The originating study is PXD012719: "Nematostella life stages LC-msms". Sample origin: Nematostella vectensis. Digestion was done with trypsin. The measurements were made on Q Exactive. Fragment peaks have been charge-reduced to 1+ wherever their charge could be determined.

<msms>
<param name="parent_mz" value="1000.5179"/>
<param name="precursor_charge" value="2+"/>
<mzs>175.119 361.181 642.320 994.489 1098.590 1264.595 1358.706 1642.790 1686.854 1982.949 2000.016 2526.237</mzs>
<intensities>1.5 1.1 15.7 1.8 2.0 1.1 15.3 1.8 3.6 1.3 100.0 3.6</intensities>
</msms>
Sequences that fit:
- VVDRGDPYPQEVAATVQR [60%]
Assignments:
2000.016,parent
642.320,b6
1358.706,y12
1686.854,y15
1098.590,y10
175.119,y1